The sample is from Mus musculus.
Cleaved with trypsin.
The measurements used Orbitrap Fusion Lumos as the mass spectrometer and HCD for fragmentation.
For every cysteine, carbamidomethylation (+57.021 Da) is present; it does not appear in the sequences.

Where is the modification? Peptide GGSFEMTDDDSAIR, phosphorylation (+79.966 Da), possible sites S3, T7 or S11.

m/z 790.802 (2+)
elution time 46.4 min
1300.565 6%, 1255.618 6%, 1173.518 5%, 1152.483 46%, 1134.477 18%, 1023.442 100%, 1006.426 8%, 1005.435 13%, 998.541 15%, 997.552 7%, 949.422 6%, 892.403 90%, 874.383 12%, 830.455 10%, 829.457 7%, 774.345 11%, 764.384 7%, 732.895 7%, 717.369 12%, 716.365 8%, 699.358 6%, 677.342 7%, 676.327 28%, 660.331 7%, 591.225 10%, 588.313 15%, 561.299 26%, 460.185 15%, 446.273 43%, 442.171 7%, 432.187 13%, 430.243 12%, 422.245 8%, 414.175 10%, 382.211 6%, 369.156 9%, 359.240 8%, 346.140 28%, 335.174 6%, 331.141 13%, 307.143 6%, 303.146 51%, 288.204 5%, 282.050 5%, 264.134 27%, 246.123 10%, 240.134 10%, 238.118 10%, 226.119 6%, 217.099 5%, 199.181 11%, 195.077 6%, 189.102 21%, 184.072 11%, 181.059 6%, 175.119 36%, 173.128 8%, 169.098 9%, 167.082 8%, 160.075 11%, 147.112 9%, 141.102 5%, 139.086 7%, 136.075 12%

There is a fit between y8 at 892.403, y9 at 1023.442 and y10 at 1152.483 and S3, and none between y8 at 892.403, y9 at 1023.442 and y10 at 1152.483 and T7. With the modification on S3 there is a fit to y8 at 892.403, y9 at 1023.442 and y10 at 1152.483; with it on S11 there is not. The site turns out to be S3: GGS[Phospho]FEMTDDDSAIR.

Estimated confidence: 99%
Annotation: 175.12 y1 | 184.07 b3-H3PO4 | 282.05 b3 | 288.20 y2 | 331.14 b4-H3PO4 | 359.24 y3 | 446.27 y4 | 460.19 b5-H3PO4 | 561.30 y5 | 591.23 b6-H3PO4 | 676.33 y6 | 874.38 y8-H2O | 892.40 y8 | 1005.44 y9-H2O | 1006.43 y9-NH3 | 1023.44 y9 | 1134.48 y10-H2O | 1152.48 y10